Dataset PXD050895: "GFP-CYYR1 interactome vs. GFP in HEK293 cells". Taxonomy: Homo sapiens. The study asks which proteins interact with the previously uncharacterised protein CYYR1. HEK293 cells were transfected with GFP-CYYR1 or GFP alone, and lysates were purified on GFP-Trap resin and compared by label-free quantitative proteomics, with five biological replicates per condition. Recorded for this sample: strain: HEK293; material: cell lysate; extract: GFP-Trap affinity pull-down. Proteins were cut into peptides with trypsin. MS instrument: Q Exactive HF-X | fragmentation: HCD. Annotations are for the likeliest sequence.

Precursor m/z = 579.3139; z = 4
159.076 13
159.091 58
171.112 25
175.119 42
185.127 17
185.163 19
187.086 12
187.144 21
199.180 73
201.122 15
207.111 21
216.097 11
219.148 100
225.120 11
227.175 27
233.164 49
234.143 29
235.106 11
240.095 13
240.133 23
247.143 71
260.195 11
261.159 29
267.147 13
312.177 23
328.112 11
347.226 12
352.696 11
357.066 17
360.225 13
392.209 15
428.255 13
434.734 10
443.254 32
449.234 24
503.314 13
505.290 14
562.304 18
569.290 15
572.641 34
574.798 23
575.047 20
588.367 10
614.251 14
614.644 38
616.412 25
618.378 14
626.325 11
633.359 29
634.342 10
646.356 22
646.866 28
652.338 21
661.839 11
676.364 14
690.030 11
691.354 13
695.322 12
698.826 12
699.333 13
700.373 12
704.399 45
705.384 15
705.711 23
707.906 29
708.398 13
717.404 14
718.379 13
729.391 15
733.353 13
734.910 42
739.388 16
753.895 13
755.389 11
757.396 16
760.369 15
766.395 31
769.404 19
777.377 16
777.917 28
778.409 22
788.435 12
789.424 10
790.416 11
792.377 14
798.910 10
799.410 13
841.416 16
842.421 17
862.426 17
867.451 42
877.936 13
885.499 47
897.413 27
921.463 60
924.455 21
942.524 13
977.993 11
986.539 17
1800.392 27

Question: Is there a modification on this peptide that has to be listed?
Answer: Nope.

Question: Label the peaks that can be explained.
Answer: 175.119 = y1 +R, 312.177 = y2 +H, 449.234 = y3 +H, 225.120 = y3²⁺, 633.359 = y5 +AL, 704.399 = y6 +A, 352.696 = y6²⁺, 867.451 = y7 +Y, 691.354 = y12²⁺, 755.389 = y13²⁺ +K, 798.910 = y14²⁺ +S, 842.421 = y15²⁺ +S, 877.936 = y16²⁺ +A, 921.463 = y17²⁺ +S, 614.644 = y17³⁺, 977.993 = y18²⁺ +I, 652.338 = y18³⁺, 690.030 = y19³⁺ +L, 247.143 = b2 +VF, 360.225 = b3 +L, 574.798 = y10-NH3²⁺, 790.416 = y14-NH3²⁺, 219.148 = a2, 575.047 = p-NH3⁴⁺, 799.410 = y14²⁺ iso1

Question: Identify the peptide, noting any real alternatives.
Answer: VFLISASSKDTGQLYAALHHR [0.99]
Probably co-isolated: QSTWEKPDDLKTPAEQLLSK, charge 4, m/z 579.30; its peaks: 216.097 = b2, 234.143 = y2, 347.226 = y3, 588.367 = y5, 885.499 = y8, 986.539 = y9